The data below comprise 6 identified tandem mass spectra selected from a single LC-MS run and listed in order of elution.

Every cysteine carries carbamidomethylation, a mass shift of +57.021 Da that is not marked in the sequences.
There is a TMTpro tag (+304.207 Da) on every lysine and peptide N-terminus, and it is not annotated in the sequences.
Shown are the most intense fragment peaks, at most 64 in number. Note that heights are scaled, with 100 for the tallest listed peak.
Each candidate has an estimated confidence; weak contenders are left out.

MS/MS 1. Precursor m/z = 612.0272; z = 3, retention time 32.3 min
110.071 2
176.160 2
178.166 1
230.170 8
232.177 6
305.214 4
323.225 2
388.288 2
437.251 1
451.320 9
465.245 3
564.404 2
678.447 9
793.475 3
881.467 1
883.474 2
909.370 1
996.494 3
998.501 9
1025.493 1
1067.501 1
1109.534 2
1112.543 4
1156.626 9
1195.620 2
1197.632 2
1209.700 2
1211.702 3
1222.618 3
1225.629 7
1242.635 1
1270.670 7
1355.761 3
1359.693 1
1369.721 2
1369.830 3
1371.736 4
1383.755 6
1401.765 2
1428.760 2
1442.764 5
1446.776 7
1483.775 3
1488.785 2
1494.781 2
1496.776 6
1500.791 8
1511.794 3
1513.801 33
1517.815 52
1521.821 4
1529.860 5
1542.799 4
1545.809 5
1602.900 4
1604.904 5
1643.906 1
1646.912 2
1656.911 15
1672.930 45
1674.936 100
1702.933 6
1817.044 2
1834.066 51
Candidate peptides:
#1 CGSKDNIK	good
Elemental formula: C60[13C]21H139N15[15N]6O23S
Intensity explained: 22%
Bonds covered: 5 of 7
Neutral mass: 1833.060 Da
Ions assigned: 451.320 -> y1 +K, 564.404 -> y2 +I, 678.447 -> y3 +N, 793.475 -> y4 +D, 1369.830 -> y7 +GSK, 465.245 -> b1 +C, 1156.626 -> b5, 1270.670 -> b6 +N, 1383.755 -> b7 +I, 437.251 -> a1, 1355.761 -> a7, 1834.066 -> precursor, 305.214 -> whole tag

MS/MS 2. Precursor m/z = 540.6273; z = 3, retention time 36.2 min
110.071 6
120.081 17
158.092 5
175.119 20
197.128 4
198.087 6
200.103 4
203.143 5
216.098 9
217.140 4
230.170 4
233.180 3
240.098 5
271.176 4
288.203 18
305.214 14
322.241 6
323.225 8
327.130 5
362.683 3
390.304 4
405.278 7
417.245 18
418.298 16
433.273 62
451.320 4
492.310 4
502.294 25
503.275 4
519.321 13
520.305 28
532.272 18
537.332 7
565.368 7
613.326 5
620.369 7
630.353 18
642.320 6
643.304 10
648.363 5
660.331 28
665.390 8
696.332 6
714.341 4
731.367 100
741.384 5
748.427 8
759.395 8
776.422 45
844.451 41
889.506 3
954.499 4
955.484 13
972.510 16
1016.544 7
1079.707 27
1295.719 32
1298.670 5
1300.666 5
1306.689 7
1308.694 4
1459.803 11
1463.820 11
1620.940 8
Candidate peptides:
#1 QSQQIAQDELR	firm
Elemental formula: C61[13C]7H115N19[15N]2O24
Intensity explained: 68%
Bonds covered: 10 of 10
Neutral mass: 1618.860 Da
Ions assigned: 175.119 -> y1 +R, 288.203 -> y2 +L, 417.245 -> y3 +E, 532.272 -> y4 +D, 660.331 -> y5 +Q, 731.367 -> y6 +A, 844.451 -> y7 +I, 972.510 -> y8 +Q, 433.273 -> b1 +Q, 520.305 -> b2 +S, 648.363 -> b3 +Q, 776.422 -> b4 +Q, 889.506 -> b5 +I, 158.092 -> y1-NH3, 271.176 -> y2-NH3, 642.320 -> y5-H2O, 643.304 -> y5-NH3, 714.341 -> y6-NH3, 954.499 -> y8-H2O, 955.484 -> y8-NH3, 502.294 -> b2-H2O, 503.275 -> b2-NH3, 630.353 -> b3-H2O, 759.395 -> b4-NH3, 405.278 -> a1, 492.310 -> a2, 620.369 -> a3, 748.427 -> a4, 198.087 -> int SQ-H2O, 200.103 -> int AQ, 216.098 -> int SQ, 305.214 -> whole tag

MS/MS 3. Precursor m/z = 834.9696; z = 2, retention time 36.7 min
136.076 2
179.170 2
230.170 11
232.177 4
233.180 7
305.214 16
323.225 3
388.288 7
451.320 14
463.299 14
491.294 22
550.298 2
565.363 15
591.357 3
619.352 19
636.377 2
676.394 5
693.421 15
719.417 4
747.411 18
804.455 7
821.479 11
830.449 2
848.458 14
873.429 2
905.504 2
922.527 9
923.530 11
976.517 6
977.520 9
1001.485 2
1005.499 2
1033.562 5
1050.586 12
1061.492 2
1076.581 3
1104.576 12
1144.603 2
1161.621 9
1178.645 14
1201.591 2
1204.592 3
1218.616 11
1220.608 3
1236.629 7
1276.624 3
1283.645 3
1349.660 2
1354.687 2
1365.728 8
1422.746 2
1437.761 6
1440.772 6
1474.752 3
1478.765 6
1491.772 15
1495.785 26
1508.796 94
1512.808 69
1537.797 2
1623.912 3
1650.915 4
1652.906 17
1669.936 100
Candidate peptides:
#1 WQQTQQNK	firm
Elemental formula: C61[13C]14H119N17[15N]4O21
Intensity explained: 37%
Bonds covered: 7 of 7
Neutral mass: 1667.925 Da
Ions assigned: 451.320 -> y1 +K, 565.363 -> y2 +N, 693.421 -> y3 +Q, 821.479 -> y4 +Q, 922.527 -> y5 +T, 1050.586 -> y6 +Q, 1178.645 -> y7 +Q, 491.294 -> b1 +W, 619.352 -> b2 +Q, 747.411 -> b3 +Q, 848.458 -> b4 +T, 976.517 -> b5 +Q, 1104.576 -> b6 +Q, 1218.616 -> b7 +N, 676.394 -> y3-NH3, 804.455 -> y4-NH3, 905.504 -> y5-NH3, 1033.562 -> y6-NH3, 1161.621 -> y7-NH3, 830.449 -> b4-H2O, 1201.591 -> b7-NH3, 463.299 -> a1, 591.357 -> a2, 719.417 -> a3, 1076.581 -> a6, 305.214 -> whole tag

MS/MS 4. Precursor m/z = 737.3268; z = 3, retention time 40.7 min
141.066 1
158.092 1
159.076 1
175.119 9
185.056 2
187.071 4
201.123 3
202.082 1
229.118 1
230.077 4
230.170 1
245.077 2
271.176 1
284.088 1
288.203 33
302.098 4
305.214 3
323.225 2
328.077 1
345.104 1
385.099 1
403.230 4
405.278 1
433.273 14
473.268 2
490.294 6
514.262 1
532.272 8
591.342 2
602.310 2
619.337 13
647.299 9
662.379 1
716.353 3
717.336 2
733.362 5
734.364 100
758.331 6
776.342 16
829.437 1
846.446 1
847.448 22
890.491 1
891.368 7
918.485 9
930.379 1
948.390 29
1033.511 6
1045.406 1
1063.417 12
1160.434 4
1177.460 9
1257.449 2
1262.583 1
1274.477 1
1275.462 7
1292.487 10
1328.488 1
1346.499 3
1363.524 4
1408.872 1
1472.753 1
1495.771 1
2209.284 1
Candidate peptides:
#1 QGEDLADNDGDEDEDIR	firm
Elemental formula: C81[13C]7H137N23[15N]2O41
Intensity explained: 94%
Bonds covered: 16 of 16
Neutral mass: 2208.959 Da
Ions assigned: 175.119 -> y1 +R, 288.203 -> y2 +I, 403.230 -> y3 +D, 532.272 -> y4 +E, 647.299 -> y5 +D, 776.342 -> y6 +E, 891.368 -> y7 +D, 948.390 -> y8 +G, 1063.417 -> y9 +D, 1177.460 -> y10 +N, 1292.487 -> y11 +D, 1363.524 -> y12 +A, 433.273 -> b1 +Q, 490.294 -> b2 +G, 619.337 -> b3 +E, 734.364 -> b4 +D, 847.448 -> b5 +L, 918.485 -> b6 +A, 1033.511 -> b7 +D, 1262.583 -> b9 +ND, 158.092 -> y1-NH3, 271.176 -> y2-NH3, 514.262 -> y4-H2O, 758.331 -> y6-H2O, 930.379 -> y8-H2O, 1045.406 -> y9-H2O, 1160.434 -> y10-NH3, 1274.477 -> y11-H2O, 1275.462 -> y11-NH3, 1346.499 -> y12-NH3, 473.268 -> b2-NH3, 602.310 -> b3-NH3, 716.353 -> b4-H2O, 717.336 -> b4-NH3, 829.437 -> b5-H2O, 405.278 -> a1, 591.342 -> a3, 890.491 -> a6, 159.076 -> int GE-CO, 187.071 -> int GE, 201.123 -> int DL-CO, 202.082 -> int DN-CO, 229.118 -> int DL, 230.077 -> int DN, 245.077 -> int ED, 284.088 -> int GED-H2O, 302.098 -> int GED, 345.104 -> int DND, 305.214 -> whole tag

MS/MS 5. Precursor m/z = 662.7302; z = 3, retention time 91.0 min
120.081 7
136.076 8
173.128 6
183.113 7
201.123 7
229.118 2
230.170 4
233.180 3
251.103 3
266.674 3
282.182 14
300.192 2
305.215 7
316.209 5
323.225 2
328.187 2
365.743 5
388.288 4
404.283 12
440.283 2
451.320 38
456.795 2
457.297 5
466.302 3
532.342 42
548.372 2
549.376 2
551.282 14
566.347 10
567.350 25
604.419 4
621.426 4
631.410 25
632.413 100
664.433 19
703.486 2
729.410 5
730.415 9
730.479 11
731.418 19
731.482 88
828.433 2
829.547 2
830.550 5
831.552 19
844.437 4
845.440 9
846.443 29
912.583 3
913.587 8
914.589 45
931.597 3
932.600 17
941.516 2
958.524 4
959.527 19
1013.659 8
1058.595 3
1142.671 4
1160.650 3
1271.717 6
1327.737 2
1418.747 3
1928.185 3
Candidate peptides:
#1 VQVVVTVLDYDK	firm
Elemental formula: C79[13C]14H154N16[15N]4O26
Intensity explained: 25%
Bonds covered: 9 of 11
Neutral mass: 1985.169 Da
Ions assigned: 451.320 -> y1 +K, 566.347 -> y2 +D, 729.410 -> y3 +Y, 844.437 -> y4 +D, 404.283 -> b1 +V, 532.342 -> b2 +Q, 631.410 -> b3 +V, 730.479 -> b4 +V, 829.547 -> b5 +V, 912.583 -> b6-H2O, 282.182 -> int VVT-H2O, 300.192 -> int VVT, 328.187 -> int VLD, 136.076 -> Imm-Y, 305.215 -> whole tag

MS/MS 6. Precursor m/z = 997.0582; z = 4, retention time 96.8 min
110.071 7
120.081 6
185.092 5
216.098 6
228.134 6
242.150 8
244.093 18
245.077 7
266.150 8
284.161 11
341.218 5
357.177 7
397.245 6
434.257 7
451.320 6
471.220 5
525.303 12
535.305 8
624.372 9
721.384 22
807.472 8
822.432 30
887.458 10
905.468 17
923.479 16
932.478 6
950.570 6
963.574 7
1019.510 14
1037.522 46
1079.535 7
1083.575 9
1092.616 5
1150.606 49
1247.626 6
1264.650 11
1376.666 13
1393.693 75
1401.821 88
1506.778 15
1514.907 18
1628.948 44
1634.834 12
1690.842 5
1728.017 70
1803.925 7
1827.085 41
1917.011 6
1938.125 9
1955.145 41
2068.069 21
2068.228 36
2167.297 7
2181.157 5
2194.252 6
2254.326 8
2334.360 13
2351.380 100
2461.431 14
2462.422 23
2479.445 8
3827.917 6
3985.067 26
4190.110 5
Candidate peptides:
#1 ETWTTNINEIQPSVLQVVNLPIVERPVCK	firm
Elemental formula: C166[13C]14H296N42[15N]4O52S
Intensity explained: 87%
Bonds covered: 24 of 28
Neutral mass: 3984.204 Da
Ions assigned: 451.320 -> y1 +K, 807.472 -> y4 +PVC, 963.574 -> y5 +R, 1092.616 -> y6 +E, 1401.821 -> y9 +PIV, 1514.907 -> y10 +L, 1628.948 -> y11 +N, 1728.017 -> y12 +V, 1827.085 -> y13 +V, 1955.145 -> y14 +Q, 2068.228 -> y15 +L, 2167.297 -> y16 +V, 2254.326 -> y17 +S, 2351.380 -> y18 +P, 2479.445 -> y19 +Q, 434.257 -> b1 +E, 535.305 -> b2 +T, 721.384 -> b3 +W, 822.432 -> b4 +T, 923.479 -> b5 +T, 1037.522 -> b6 +N, 1150.606 -> b7 +I, 1264.650 -> b8 +N, 1393.693 -> b9 +E, 1506.778 -> b10 +I, 1634.834 -> b11 +Q, 1938.125 -> y14-NH3, 2334.360 -> y18-NH3, 2461.431 -> y19-H2O, 2462.422 -> y19-NH3, 905.468 -> b5-H2O, 1019.510 -> b6-H2O, 1247.626 -> b8-NH3, 1376.666 -> b9-NH3, 185.092 -> int PS, 216.098 -> int TN, 228.134 -> int NI, 242.150 -> int IQ, 244.093 -> int NE, 266.150 -> int PSV-H2O, 284.161 -> int PSV, 341.218 -> int VLQ, 357.177 -> int INE, 397.245 -> int PSVL, 471.220 -> int NINE, 525.303 -> int PSVLQ, 624.372 -> int PSVLQV

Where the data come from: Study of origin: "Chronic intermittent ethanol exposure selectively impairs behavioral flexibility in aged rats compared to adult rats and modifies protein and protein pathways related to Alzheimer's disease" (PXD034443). The biological material was derived from Rattus norvegicus. Sample conditions: material: hippocampus; time: aged (70 weeks old at start); tmt mix: ethanol gavage and water gavage rats; fraction: 10. Digestion of the proteins employed trypsin. Data were collected on Q Exactive HF.